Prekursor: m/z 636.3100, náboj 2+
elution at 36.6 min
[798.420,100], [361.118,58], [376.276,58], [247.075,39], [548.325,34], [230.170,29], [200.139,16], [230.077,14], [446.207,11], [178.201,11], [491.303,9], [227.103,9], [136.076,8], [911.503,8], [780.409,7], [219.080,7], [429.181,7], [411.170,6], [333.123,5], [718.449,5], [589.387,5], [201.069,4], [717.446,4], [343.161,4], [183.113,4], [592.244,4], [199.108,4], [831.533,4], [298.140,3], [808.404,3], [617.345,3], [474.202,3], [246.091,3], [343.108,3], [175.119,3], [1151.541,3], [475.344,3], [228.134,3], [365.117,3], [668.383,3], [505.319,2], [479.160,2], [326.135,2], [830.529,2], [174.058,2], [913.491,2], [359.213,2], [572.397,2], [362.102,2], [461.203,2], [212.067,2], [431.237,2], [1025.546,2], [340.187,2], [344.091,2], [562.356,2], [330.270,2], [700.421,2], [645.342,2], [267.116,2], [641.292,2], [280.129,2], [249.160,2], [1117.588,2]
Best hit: MDNIYSGDK[+229.1629], confident, 99%
Modified residues: a TMT 6/10/11-plex tag on K9; Formula: C51[13C]4H87N12[15N]O19S; Calculated mass: 1270.6066 Da; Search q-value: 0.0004; Source protein: Apolipoprotein B-100 (Apob, E9Q414); Order taken from the database: M1-D2, Y5-S6
Peak annotations: y5 = 798.420, b3 = 361.118, y1 = 376.276, b2 = 247.075, y3 = 548.325, tag ion = 230.170, NI-CO internal = 200.139, DN internal = 230.077, a4 = 446.207, y2 = 491.303, imm(Y) = 136.076, y6 = 911.503, y5-H2O = 780.409, a2 = 219.080, a3 = 333.123, DNI internal = 343.161, y4-H2O = 617.345, b4 = 474.202, b3-H2O = 343.108, NI internal = 228.134, y7 = 1025.546, b3-NH3 = 344.091

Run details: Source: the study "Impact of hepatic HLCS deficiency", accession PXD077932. The biological source of the sample is Mus musculus. Sample details: run type: fraction series; material: liver; genotype: Hlcs floxed; time: 24 h fasted; tmt mix: eGFP-injected control and iCre-injected Hlcs liver knockout; fraction: 9. Enzymatic digestion was performed using trypsin. Spectra from Orbitrap Fusion Lumos, fragmentation method HCD.